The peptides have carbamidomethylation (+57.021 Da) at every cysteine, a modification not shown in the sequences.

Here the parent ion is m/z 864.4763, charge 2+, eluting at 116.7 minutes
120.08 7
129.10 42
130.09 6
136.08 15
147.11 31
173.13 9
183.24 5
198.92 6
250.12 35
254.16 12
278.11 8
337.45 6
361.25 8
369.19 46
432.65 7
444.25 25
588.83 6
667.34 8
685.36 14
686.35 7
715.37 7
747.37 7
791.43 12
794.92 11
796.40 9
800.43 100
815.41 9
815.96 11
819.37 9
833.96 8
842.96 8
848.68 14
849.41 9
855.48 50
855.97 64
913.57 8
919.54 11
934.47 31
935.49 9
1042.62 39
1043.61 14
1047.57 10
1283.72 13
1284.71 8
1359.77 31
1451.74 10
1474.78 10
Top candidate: RPDITPELREVFQK, 0.90
Modifications: none | Elemental formula: C77H126N22O23 | Error: +0.8 ppm | Share of listed intensity explained: 38% | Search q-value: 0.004
Ion assignments:
120.08	imm F
129.10	y1-H2O
130.09	y1-NH3
147.11	y1
254.16	b2
369.19	b3
791.43	b13^2
855.48	precursor-H2O^2
855.97	precursor-NH3^2
919.54	y7
1359.77	y11

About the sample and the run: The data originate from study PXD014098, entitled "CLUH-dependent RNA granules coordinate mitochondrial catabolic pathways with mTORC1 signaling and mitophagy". Species of origin: Mus musculus. Sample conditions: material: primary hepatocytes; genotype: liver-specific Cluh knockout. Peptides were generated by digestion with trypsin. Fragment spectra were generated by HCD and measured on Q Exactive.